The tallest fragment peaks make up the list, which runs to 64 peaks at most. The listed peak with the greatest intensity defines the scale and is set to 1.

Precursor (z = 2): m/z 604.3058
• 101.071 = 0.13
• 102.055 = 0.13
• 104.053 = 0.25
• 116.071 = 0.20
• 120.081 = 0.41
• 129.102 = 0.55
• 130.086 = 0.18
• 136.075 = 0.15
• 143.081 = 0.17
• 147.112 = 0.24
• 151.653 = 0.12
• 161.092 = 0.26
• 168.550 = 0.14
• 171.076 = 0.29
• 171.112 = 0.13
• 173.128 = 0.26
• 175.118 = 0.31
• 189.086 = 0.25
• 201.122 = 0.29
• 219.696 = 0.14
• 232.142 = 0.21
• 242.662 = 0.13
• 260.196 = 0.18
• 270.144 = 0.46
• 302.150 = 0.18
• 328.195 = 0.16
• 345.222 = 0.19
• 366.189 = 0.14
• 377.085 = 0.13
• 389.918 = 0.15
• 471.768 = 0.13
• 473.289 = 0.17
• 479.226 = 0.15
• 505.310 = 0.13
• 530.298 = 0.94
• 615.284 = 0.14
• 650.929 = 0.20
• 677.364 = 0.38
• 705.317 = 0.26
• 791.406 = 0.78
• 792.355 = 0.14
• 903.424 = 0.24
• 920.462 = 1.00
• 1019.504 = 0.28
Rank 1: STVENFGQLGR (0.99)
Modified residues: none; Molecular formula: C51H82N16O18; Theoretical neutral mass: 1206.5993 Da; Intensity explained: 61%; Source protein: Nucleolar pre-ribosomal-associated protein 1 (URB1, O60287); Species: Homo sapiens; Measured neutral mass: 1206.597 Da
Interpreted peaks: y1+ at 175.118, y2+ at 232.142, y3+ at 345.222, y4+ at 473.289, y5+ at 530.298, y6+ at 677.364, y7+ at 791.406, y8+ at 920.462, b2+ at 189.086, y3-NH3+ at 328.195, y8-NH3+ at 903.424, b2-H2O+ at 171.076, b3-H2O+ at 270.144, a2+ at 161.092, internal-LG at 171.112, internal-TV-CO at 173.128, internal-TV at 201.122, Imm-Q at 101.071, Imm-E at 102.055, Imm-F at 120.081

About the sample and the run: Taxon: Homo sapiens. Digestion: trypsin. The spectra come from Orbitrap Exploris 240, and fragmentation was by HCD.